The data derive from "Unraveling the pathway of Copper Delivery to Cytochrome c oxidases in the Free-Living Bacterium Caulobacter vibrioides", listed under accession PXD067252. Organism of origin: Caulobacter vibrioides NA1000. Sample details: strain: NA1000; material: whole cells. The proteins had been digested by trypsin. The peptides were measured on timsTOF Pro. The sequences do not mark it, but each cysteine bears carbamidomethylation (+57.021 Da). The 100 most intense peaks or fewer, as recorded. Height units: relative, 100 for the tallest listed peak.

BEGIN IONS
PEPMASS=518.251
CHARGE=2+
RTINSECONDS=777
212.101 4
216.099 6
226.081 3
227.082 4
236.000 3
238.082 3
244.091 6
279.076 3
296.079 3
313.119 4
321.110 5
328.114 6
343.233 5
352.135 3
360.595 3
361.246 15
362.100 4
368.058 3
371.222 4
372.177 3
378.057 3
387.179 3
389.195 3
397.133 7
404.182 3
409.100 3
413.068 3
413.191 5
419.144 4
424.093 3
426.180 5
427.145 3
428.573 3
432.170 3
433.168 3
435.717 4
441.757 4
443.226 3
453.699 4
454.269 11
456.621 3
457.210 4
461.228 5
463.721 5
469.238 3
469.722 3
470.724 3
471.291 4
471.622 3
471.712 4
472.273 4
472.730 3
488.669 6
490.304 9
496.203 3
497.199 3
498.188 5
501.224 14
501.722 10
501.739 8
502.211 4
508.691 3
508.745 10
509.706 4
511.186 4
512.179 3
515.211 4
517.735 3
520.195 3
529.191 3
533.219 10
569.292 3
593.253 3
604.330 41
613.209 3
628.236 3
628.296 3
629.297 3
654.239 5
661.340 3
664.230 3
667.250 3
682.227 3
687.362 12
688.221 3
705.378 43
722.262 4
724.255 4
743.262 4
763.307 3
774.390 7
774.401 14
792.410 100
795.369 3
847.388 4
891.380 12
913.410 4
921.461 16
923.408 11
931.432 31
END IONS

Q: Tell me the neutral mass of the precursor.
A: Using (m/z − 1.00728) × 2, the mass is 1034.487 Da.

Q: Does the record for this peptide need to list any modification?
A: Negative.

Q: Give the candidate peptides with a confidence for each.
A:
#1 NESTDQTIK (prob. 99%)

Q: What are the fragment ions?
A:
216.10  a2+
226.08  b2-H2O+
244.09  b2+
313.12  b3-H2O+
343.23  y3-H2O+
361.25  y3+
432.17  b4+
461.23  y8++
471.29  y4-H2O+
472.27  y4-NH3+
529.19  b5-H2O+
604.33  y5+
687.36  y6-H2O+
705.38  y6+
774.40  y7-H2O+
792.41  y7+
921.46  y8+

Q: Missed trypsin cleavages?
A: No missed cleavages.